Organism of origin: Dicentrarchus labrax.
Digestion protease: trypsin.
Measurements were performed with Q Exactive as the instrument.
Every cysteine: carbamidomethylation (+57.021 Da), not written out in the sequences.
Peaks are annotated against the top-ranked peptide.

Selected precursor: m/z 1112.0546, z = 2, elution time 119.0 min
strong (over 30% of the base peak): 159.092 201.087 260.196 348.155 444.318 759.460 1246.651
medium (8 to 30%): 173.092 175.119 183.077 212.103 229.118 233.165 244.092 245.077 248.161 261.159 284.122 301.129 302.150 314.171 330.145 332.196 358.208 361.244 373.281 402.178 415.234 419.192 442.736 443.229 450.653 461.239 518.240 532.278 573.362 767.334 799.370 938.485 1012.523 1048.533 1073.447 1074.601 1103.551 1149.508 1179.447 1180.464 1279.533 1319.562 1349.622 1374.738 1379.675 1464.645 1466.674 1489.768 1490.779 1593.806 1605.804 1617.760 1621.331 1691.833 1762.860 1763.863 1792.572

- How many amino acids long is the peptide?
  Length: 21 residues.

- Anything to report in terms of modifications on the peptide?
  Nope.

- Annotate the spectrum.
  [(260.196, "y2"), (373.281, "y3"), (444.318, "y4"), (573.362, "y5"), (759.460, "y7"), (1074.601, "y10"), (1246.651, "y12"), (1374.738, "y13"), (1489.768, "y14"), (1691.833, "y16"), (1762.860, "y17"), (938.485, "y18^2"), (201.087, "b2"), (348.155, "b3"), (461.239, "b4"), (532.278, "b5"), (1149.508, "b11"), (1349.622, "b13"), (1464.645, "b14"), (183.077, "b2-18"), (330.145, "b3-18"), (443.229, "b4-18"), (767.334, "b15-18^2"), (173.092, "a2"), (229.118, "int LD"), (233.165, "int FL-28"), (261.159, "int FL"), (314.171, "int EAL"), (332.196, "int AFL"), (1490.779, "y14+i"), (1763.863, "y17+i")]

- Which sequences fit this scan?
  - EAFLASDDKGDSLDSVEALIK	confident, 99%

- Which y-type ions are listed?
  y2, y3, y4, y5, y7, y10, y12, y13, y14, y16, y17 and y18.